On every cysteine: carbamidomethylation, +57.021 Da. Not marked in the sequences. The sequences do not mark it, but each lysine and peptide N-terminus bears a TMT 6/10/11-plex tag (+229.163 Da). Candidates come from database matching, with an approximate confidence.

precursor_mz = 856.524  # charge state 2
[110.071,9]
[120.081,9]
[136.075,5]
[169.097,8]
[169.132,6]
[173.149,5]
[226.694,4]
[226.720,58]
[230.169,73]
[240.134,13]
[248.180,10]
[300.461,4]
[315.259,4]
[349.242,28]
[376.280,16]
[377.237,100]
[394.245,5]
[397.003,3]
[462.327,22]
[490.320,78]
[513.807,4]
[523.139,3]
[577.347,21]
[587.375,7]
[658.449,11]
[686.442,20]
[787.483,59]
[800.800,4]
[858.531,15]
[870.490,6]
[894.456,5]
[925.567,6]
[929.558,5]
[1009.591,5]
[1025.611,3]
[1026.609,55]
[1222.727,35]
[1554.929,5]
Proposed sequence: FIPVPAAPISNK (99%)
Modifications: only the fixed ones
Chemical formula: C76[13C]8H136N16[15N]2O19
Measured neutral mass: 1711.033 Da
Stretches of unproven order: P8-I9, N11-K12
Marked peaks:
| m/z | ion |
|---|---|
| 120.081 | immonium F |
| 169.097 | int(PA) |
| 230.169 | cleaved tag |
| 240.134 | int(PAA) |
| 349.242 | a1 |
| 377.237 | b1 |
| 462.327 | a2 |
| 490.320 | b2 |
| 513.807 | y8^2+ |
| 577.347 | y3 |
| 587.375 | b3 |
| 658.449 | a4 |
| 686.442 | b4 |
| 787.483 | y5 |
| 925.567 | b7 |
| 929.558 | y7 |
| 1009.591 | y8-NH3 |
| 1026.609 | y8 |
| 1222.727 | b10 |

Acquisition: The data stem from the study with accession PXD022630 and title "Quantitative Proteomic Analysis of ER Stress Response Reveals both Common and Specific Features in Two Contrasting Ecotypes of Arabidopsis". Material from Arabidopsis thaliana was analysed. Sample details: material: whole seedlings. The digest was prepared with trypsin. Measured on Q Exactive (HCD).